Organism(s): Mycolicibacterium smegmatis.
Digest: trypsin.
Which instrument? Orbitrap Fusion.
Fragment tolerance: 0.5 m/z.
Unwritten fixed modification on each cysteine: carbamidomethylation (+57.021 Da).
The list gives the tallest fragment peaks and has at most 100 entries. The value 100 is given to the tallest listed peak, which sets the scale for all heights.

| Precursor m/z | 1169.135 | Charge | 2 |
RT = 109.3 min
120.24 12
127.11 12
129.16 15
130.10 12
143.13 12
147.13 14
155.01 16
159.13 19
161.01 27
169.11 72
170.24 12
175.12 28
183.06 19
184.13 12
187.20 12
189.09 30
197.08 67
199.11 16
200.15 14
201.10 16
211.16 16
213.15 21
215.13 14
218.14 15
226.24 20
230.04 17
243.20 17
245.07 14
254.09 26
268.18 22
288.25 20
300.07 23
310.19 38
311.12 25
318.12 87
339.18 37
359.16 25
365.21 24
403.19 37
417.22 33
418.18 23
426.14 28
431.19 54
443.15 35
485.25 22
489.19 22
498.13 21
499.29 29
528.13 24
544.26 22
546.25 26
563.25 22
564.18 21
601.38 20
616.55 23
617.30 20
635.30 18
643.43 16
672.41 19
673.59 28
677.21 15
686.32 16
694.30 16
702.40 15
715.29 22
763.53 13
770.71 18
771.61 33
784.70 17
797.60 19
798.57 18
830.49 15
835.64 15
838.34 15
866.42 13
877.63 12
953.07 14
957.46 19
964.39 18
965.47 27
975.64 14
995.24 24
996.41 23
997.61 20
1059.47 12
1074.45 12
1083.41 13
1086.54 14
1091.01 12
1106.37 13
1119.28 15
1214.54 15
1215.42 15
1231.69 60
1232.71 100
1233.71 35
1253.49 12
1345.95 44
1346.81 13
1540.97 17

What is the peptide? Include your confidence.
  GMELLGPVPVLPGLGTLFEGGRQ 0.99

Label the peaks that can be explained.
318.12  b3
1231.69  y12
431.19  b4
403.19  a4
417.22  y4
189.09  b2
965.47  a10
161.01  a2
546.25  y5
300.07  b3-18
616.55  y12(2+)
544.26  b5
601.38  b6
964.39  y9
1540.97  y15
129.16  y1-18
147.13  y1
975.64  b10-18
866.42  a9

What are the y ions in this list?
y1, y4, y5, y9, y12 and y15.

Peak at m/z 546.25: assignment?
At m/z 546.25 the ion is y5, which denotes the last 5 residues (EGGRQ), charge 1+.

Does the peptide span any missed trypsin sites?
1 missed, following R22.